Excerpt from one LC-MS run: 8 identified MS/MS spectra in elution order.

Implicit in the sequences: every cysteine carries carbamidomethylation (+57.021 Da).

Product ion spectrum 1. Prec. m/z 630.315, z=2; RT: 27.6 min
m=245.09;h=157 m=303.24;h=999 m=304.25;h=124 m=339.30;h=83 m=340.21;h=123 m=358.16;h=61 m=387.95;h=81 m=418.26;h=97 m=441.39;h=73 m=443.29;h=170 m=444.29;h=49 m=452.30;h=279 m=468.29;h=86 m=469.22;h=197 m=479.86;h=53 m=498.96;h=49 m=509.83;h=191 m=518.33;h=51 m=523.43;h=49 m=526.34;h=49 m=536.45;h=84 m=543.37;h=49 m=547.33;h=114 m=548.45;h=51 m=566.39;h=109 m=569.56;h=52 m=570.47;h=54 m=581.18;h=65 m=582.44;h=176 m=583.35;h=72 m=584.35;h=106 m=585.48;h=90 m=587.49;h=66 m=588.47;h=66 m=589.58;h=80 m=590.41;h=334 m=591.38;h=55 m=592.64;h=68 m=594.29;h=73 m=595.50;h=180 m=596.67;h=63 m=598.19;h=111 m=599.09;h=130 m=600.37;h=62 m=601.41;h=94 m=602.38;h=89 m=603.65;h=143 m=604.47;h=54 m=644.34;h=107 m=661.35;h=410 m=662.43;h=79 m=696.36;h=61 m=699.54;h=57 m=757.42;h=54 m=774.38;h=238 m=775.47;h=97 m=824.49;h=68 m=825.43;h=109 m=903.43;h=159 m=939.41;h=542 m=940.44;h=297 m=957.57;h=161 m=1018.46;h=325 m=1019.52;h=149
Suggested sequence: QIDELNEDKR (prob. 0.99)
Calculated mass: 1258.6153 Da
Taxon: Trypanosoma cruzi
Precursor neutral mass: 1258.615 Da
Residues whose order the peaks leave open: K9-R10
Explained peaks:
- 303.24: y2
- 939.41: b8-H2O
- 661.35: y5
- 1018.46: y8
- 940.44: b8-H2O M+1
- 452.30: y7²⁺
- 774.38: y6
- 469.22: b4-NH3
- 509.83: y8²⁺
- 957.57: b8
- 903.43: y7
- 1019.52: y8 M+1
- 340.21: b3-NH3
- 547.33: y4
- 566.39: y9²⁺
- 825.43: b7-NH3
- 644.34: y5-NH3
- 775.47: y6 M+1
- 418.26: y3
- 468.29: b4-H2O
- 387.95: y6²⁺
- 662.43: y5 M+1
- 824.49: b7-H2O
- 696.36: b6-NH3
- 757.42: y6-NH3
- 548.45: y4 M+1

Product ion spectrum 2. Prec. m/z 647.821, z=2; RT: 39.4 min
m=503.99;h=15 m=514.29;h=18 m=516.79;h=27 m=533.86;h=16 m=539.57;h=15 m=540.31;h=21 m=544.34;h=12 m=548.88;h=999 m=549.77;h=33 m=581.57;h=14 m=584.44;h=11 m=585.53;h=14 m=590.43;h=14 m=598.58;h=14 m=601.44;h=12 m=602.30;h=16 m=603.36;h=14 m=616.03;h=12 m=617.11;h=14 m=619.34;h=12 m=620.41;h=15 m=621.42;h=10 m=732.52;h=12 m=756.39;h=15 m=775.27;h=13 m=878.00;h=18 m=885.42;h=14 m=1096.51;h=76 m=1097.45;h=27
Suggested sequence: VVPNELEGM(+15.99)YK (prob. 0.98)
Calculated mass: 1293.6275 Da
Taxon: Trypanosoma cruzi
Precursor neutral mass: 1293.627 Da
Residues whose order the peaks leave open: P3-K11
Explained peaks:
- 548.88: y9²⁺
- 1096.51: y9
- 1097.45: y9 M+1

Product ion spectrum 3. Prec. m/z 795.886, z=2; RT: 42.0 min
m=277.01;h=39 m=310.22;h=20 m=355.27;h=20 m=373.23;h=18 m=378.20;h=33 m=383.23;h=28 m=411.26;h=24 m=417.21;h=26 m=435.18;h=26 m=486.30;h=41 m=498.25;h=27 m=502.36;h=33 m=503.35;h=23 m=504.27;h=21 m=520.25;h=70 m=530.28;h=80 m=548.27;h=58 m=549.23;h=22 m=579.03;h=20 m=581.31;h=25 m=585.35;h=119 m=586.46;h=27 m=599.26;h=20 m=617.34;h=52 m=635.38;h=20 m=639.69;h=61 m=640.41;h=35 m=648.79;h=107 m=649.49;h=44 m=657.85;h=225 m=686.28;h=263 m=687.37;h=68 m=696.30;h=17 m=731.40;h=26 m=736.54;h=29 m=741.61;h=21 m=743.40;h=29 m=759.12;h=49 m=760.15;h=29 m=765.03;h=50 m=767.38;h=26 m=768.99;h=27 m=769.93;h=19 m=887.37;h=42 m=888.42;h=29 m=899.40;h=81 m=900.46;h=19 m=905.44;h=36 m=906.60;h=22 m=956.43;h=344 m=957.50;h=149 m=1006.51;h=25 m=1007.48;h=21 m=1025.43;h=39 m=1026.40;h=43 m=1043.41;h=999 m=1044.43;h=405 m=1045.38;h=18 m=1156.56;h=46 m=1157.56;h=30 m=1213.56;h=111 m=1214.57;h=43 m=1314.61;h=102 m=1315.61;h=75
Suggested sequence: FETGISGNVTSSTYK (prob. 0.99)
Calculated mass: 1589.7573 Da
Taxon: Trypanosoma cruzi
Precursor neutral mass: 1589.757 Da
Residues whose order the peaks leave open: F1-E2, N8-V9, Y14-K15
Explained peaks:
- 1043.41: y10
- 1044.43: y10 M+1
- 956.43: y9
- 686.28: y6
- 657.85: y13²⁺
- 957.50: y9 M+1
- 585.35: y5
- 1213.56: y12
- 648.79: y13-H2O²⁺
- 1314.61: y13
- 899.40: y8
- 530.28: b5-H2O
- 1315.61: y13 M+1
- 520.25: a5
- 687.37: y6 M+1
- 548.27: b5
- 617.34: b6-H2O
- 1156.56: y11
- 1026.40: y10-NH3
- 1214.57: y12 M+1
- 887.37: b9-H2O
- 277.01: b2
- 1025.43: y10-H2O
- 905.44: b9
- 378.20: b3
- 1157.56: y11 M+1
- 498.25: y4
- 586.46: y5 M+1
- 767.38: y7-H2O
- 435.18: b4
- 417.21: b4-H2O
- 1006.51: b10
- 411.26: y3
- 906.60: b9 M+1
- 549.23: b5 M+1
- 310.22: y2
- 635.38: b6
- 900.46: y8 M+1

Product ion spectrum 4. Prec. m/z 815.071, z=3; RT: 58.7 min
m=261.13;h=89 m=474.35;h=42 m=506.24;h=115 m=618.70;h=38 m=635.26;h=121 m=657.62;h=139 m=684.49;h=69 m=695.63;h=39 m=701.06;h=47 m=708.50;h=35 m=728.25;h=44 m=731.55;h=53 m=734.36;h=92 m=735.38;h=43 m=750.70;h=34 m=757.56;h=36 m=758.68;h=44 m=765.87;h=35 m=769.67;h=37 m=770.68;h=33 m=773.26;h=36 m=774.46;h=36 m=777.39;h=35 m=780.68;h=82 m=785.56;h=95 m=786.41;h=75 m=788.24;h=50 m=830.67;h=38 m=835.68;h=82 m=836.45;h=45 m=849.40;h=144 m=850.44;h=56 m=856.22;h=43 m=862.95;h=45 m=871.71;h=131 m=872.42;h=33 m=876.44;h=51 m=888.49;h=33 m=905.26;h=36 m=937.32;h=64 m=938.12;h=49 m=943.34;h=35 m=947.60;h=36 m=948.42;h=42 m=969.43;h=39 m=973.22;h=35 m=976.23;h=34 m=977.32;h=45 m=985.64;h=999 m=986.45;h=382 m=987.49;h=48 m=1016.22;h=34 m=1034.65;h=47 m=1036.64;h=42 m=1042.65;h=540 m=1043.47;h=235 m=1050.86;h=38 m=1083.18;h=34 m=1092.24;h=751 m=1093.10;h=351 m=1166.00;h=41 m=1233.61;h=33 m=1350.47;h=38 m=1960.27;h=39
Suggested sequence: LFVNPMATSDGKFSVDVEYAPR (prob. 0.99)
Calculated mass: 2442.1889 Da
Precursor neutral mass: 2442.191 Da
Residues whose order the peaks leave open: P5-M6, S9-D10, G11-S14, Y19-R22
Explained peaks:
- 985.64: y18²⁺
- 1092.24: y20²⁺
- 1042.65: y19²⁺
- 849.40: y7
- 657.62: y18³⁺
- 871.71: y16²⁺
- 635.26: y5
- 506.24: y4
- 785.56: y14²⁺
- 734.36: y6
- 261.13: b2
- 835.68: y15²⁺
- 684.49: y12²⁺
- 850.44: y7 M+1
- 735.38: y6 M+1
- 948.42: y8
- 474.35: b4
- 1166.00: y21²⁺
- 969.43: b18²⁺
- 773.26: b7
- 1083.18: y20-H2O²⁺

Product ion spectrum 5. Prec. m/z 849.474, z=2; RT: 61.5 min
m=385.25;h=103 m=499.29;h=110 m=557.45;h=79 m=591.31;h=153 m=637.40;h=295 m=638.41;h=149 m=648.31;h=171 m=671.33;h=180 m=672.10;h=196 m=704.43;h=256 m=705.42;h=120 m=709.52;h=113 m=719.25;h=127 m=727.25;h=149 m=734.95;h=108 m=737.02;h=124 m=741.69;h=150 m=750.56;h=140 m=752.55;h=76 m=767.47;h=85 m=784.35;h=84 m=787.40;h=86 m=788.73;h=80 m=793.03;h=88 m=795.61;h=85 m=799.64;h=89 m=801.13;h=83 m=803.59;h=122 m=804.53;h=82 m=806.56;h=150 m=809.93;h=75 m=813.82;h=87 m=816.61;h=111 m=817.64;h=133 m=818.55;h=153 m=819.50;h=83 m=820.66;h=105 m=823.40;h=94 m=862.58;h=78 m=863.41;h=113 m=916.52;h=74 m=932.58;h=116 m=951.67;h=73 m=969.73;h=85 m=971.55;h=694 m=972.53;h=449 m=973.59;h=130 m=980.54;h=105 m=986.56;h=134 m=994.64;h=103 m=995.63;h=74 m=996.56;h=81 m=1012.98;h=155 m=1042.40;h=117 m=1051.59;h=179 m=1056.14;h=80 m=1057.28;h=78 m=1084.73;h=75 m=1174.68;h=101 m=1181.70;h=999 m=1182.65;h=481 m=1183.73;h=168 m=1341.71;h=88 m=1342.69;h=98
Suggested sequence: VVGTCPLPAVFTAPIR (prob. 0.99)
Calculated mass: 1696.9334 Da
Taxon: Trypanosoma cruzi
Precursor neutral mass: 1696.933 Da
Residues whose order the peaks leave open: G3-T4, P8-A9, T12-A13, P14-R16
Explained peaks:
- 1181.70: y11
- 971.55: y9
- 1182.65: y11 M+1
- 972.53: y9 M+1
- 704.43: y6
- 671.33: y12²⁺
- 591.31: y11²⁺
- 727.25: b7
- 750.56: y14²⁺
- 803.59: y7
- 705.42: y6 M+1
- 499.29: b5-H2O
- 994.64: b10
- 385.25: y3
- 1341.71: y12
- 804.53: y7 M+1
- 557.45: y5
- 1084.73: y10
- 995.63: b10 M+1

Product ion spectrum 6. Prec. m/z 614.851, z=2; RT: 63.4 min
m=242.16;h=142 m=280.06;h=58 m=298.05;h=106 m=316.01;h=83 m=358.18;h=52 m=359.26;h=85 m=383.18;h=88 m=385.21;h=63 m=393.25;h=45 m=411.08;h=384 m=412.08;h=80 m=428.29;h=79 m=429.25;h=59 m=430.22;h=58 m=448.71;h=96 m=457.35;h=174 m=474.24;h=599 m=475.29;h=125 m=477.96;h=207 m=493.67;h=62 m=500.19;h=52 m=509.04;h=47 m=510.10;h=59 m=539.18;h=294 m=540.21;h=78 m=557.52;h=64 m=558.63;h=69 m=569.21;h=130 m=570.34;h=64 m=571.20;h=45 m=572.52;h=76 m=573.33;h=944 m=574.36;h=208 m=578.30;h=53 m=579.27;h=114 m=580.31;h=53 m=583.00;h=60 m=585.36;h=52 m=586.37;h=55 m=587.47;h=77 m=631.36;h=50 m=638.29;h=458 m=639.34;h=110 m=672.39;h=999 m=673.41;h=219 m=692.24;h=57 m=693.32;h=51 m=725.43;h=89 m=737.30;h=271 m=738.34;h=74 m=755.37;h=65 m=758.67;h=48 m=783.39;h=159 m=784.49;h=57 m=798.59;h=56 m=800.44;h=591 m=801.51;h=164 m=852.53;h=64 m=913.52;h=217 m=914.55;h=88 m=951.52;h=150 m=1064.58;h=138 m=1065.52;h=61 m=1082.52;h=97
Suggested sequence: EWLQVVDVIK (prob. 0.99)
Calculated mass: 1227.6863 Da
Taxon: Trypanosoma cruzi
Precursor neutral mass: 1227.687 Da
Residues whose order the peaks leave open: E1-W2, V8-I9
Explained peaks:
- 672.39: y6
- 573.33: y5
- 474.24: y4
- 800.44: y7
- 638.29: b5-H2O
- 411.08: b3-H2O
- 539.18: b4-H2O
- 737.30: b6-H2O
- 673.41: y6 M+1
- 913.52: y8
- 574.36: y5 M+1
- 457.35: y8²⁺
- 801.51: y7 M+1
- 783.39: y7-NH3
- 951.52: b8-H2O
- 242.16: y2-H2O
- 1064.58: b9-H2O
- 475.29: y4 M+1
- 639.34: b5-H2O M+1
- 298.05: b2-H2O
- 1082.52: b9
- 914.55: y8 M+1
- 359.26: y3
- 316.01: b2
- 412.08: b3-H2O M+1
- 755.37: b6
- 852.53: b7-H2O
- 784.49: y7-NH3 M+1

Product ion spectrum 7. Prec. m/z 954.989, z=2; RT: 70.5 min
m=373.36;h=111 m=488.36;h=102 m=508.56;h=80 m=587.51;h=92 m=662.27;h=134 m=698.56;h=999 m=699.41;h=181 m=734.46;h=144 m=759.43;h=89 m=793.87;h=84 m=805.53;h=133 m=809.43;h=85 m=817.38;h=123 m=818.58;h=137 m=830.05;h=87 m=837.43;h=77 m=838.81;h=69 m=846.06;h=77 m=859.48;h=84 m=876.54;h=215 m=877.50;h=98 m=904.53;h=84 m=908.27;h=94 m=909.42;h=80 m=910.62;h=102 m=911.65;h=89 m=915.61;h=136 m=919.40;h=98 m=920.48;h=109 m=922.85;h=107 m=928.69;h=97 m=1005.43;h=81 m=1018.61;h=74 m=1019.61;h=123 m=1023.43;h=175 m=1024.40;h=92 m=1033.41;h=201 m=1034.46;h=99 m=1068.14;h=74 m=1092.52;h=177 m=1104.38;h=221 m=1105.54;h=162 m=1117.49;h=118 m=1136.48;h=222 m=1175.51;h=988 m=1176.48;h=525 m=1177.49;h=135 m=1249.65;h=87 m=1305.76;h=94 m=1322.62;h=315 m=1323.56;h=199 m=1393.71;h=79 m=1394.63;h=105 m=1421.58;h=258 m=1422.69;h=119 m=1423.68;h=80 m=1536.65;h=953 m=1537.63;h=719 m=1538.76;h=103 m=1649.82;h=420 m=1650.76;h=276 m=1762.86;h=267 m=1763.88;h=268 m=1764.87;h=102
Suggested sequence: (-17.03)-QTVSDFRSEAAFVDLLK (prob. 0.99)
Calculated mass: 1907.9629 Da
Precursor neutral mass: 1907.963 Da
Residues whose order the peaks leave open: Q1-D5, F6-R7
Explained peaks:
- 698.56: y12²⁺
- 1175.51: b11
- 1536.65: b14
- 1537.63: b14 M+1
- 1176.48: b11 M+1
- 1649.82: b15
- 1322.62: b12
- 1650.76: b15 M+1
- 1763.88: b16 M+1
- 1762.86: b16
- 1421.58: b13
- 1104.38: b10
- 876.54: y8
- 1033.41: b9
- 1323.56: b12 M+1
- 1092.52: y10
- 1105.54: b10 M+1
- 734.46: y6
- 805.53: y7
- 817.38: b7
- 1422.69: b13 M+1
- 373.36: y3
- 488.36: y4
- 1034.46: b9 M+1
- 877.50: y8 M+1
- 859.48: y8-NH3
- 904.53: b8
- 1005.43: y9 or a9
- 1393.71: a13

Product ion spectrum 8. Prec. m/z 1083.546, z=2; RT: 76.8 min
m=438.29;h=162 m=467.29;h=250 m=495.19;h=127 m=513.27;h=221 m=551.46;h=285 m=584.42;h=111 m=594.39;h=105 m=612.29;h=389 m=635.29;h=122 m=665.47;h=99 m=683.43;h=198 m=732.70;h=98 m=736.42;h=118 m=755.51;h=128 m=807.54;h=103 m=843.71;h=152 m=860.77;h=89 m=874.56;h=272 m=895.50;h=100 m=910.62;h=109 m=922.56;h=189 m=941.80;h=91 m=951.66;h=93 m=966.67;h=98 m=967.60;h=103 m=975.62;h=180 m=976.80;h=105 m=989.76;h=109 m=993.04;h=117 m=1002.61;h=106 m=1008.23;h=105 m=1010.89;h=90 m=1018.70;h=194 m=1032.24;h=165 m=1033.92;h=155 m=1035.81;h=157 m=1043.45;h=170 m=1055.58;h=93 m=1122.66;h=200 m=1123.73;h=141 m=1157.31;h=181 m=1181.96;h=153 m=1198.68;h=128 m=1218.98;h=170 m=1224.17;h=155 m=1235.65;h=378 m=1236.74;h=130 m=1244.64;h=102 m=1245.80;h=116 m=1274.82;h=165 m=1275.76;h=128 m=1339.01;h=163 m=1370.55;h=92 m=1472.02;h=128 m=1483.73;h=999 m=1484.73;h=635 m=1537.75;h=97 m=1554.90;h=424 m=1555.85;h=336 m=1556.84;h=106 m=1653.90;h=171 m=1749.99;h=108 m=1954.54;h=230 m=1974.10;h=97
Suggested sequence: (-17.03)-QHTYVAPTSYLDLLSTFAR (prob. 0.90)
Calculated mass: 2165.0793 Da
Taxon: Trypanosoma cruzi
Precursor neutral mass: 2165.077 Da
Residues whose order the peaks leave open: Q1-Y4, P7-S9, Y10-L11, L13-R19
Explained peaks:
- 1483.73: y13
- 1484.73: y13 M+1
- 1554.90: y14
- 612.29: b5
- 1555.85: y14 M+1
- 513.27: b4
- 683.43: b6
- 922.56: y8
- 1653.90: y15
- 1198.68: y10
- 495.19: b4-H2O
- 584.42: a5
- 594.39: b5-H2O
- 807.54: y7
- 1244.64: b11
- 665.47: b6-H2O
- 1974.10: b18-H2O

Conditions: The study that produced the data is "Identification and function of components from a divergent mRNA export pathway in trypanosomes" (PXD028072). Organism: Trypanosoma cruzi Dm28c. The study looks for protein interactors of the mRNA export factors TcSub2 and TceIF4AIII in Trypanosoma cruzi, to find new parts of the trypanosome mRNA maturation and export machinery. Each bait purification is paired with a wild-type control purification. The sample: strain: Dm28c; genotype: wild type. The enzyme used for digestion was trypsin. Analysis was carried out on LTQ Orbitrap XL ETD. MS2 resolution: low (0.5 m/z tolerance).